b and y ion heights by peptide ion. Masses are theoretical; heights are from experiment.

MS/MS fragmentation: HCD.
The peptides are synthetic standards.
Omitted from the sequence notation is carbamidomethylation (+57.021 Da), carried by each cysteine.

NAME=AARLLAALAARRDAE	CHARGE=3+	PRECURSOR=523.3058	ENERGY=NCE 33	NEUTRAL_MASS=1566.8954
  peak_mz         I       ion
-----------------------------
  143.081        26        b2
  148.060        29        y1
  219.098         6        y2
  298.698        10      b6++
  299.183        23        b3
  334.216        23      b7++
  359.186         3      y6++
  390.758        10      b8++
  394.704         6      y7++
  412.267        26        b4
  426.277         6      b9++
  486.765        13      y9++
  490.226        10        y4
  522.283        42     y10++
  525.351        13        b5
  539.846        10     b11++
  578.825        68     y11++
  596.388        39        b6
  635.367        84     y12++
  667.425       100        b7
  780.509        19        b8
  851.546         3        b9
$$$$

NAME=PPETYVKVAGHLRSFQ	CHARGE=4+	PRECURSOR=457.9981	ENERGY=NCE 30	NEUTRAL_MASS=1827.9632
  peak_mz         I       ion
-----------------------------
  147.076        70        y1
  195.113         5        b2
  294.145         5        y2
  324.155         9        b3
  381.552         2    y10+++
  393.877        10    b11+++
  394.214        21      y6++
  422.725        11      y7++
  425.203        18        b4
  457.753        20      b8++
  458.243       100      y8++
  483.605         6    b13+++
  493.271         5      b9++
  502.612         4    y13+++
  507.778        37      y9++
  512.616        11    b14+++
  537.278        20        y4
  545.626         3    y14+++
  561.639        22    b15+++
  571.825        41     y10++
  577.977        81    y15+++
  588.266        27        b5
  590.311        17     b11++
  621.359        11     y11++
  650.362        31        y5
  687.335        19        b6
  702.891         9     y12++
  753.415        29     y13++
  787.421         8        y6
  815.430         4        b7
  817.936        18     y14++
  844.442        15        y7
  915.480        19        y8
 1014.548         7        y9
 1142.643         3       y10
$$$$

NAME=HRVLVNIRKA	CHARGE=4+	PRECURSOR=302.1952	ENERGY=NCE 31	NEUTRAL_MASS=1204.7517
  peak_mz         I       ion
-----------------------------
  147.587        31      b2++
  197.121        28      b3++
  218.150         9        y2
  253.664       100      b4++
  294.167        36        b2
  303.198        20      b5++
  330.210        10     b8+++
  360.219        28      b6++
  374.251        30        y3
  393.236        45        b3
  487.335        22        y4
  506.320        83        b4
  601.378        25        y5
  605.388        19        b5
  700.446        12        y6
  719.431        10        b6
$$$$

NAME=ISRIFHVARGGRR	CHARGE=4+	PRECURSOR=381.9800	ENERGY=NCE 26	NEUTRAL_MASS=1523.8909
  peak_mz         I       ion
-----------------------------
  175.119        18        y1
  303.514         9     y8+++
  336.704        10      y6++
  352.537         2     y9+++
  357.224        17        b3
  377.722        81      b6++
  386.238        37      y7++
  390.232         1    y10+++
  427.256         2      b7++
  442.266         4    y11+++
  445.263         2        y4
  450.934        18    b12+++
  454.768        17      y8++
  470.309         3        b4
  471.276       100    y12+++
  528.302         3      y9++
  584.844         2     y10++
  617.377         7        b5
  754.436         2        b6
$$$$

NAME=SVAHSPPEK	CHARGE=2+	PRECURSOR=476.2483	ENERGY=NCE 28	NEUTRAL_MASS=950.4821
  peak_mz         I       ion
-----------------------------
  147.113        34        y1
  187.108        43        b2
  258.145        14        b3
  276.155         7        y2
  290.148         2      b6++
  338.674         8      b7++
  347.680        50      y6++
  373.208        11        y3
  383.198       100      y7++
  395.204        23        b4
  432.732        13      y8++
  470.261        64        y4
  482.236        38        b5
  557.293        73        y5
  579.289         6        b6
  676.341         7        b7
  694.352        31        y6
  765.389        80        y7
  805.384        26        b8
$$$$